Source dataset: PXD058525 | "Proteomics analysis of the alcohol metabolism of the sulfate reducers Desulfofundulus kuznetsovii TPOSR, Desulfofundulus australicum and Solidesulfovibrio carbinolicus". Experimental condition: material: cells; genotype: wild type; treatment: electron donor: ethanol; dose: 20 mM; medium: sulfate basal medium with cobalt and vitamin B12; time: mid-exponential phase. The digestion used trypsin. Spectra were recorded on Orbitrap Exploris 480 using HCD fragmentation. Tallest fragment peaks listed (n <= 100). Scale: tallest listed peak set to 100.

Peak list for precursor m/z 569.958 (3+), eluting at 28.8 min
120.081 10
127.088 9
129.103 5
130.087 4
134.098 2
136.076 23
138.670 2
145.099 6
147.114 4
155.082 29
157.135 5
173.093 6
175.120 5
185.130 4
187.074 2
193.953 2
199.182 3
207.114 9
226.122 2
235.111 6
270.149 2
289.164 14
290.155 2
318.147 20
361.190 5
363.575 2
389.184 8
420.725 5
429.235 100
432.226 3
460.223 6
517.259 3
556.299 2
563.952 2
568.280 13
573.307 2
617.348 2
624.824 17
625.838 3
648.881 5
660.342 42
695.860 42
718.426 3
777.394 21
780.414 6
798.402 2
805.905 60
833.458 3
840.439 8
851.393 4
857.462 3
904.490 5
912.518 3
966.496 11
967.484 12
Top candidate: PGYAALYDPSRVENR, probability 0.99
Modified residues: none
Molecular formula: C75H114N22O24
Share of listed intensity explained: 80%
Backbone bonds with an ion: 9 of 14
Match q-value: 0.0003
Source protein: phosphoenolpyruvate carboxykinase (ATP) (C3Y92_12355, A0A4P6HLF3)
Protein positions: 522-536
Neutral mass: 1706.852 Da
Residues whose order the peaks leave open: Y7-D8, P9-E13
Matched peaks: [(175.120, "y1"), (289.164, "y2"), (857.462, "y7"), (429.235, "y7++"), (568.280, "y9++"), (624.824, "y10++"), (660.342, "y11++"), (695.860, "y12++"), (777.394, "y13++"), (805.905, "y14++"), (155.082, "b2"), (318.147, "b3"), (389.184, "b4"), (460.223, "b5"), (573.307, "b6"), (851.393, "b8"), (840.439, "y7-NH3"), (420.725, "y7-NH3++"), (127.088, "a2"), (361.190, "a4"), (432.226, "a5"), (563.952, "precursor-H2O+++"), (157.135, "int(AL-CO)"), (185.130, "int(AL)"), (207.114, "int(YA-CO)"), (235.111, "int(YA)"), (136.076, "Imm-Y")]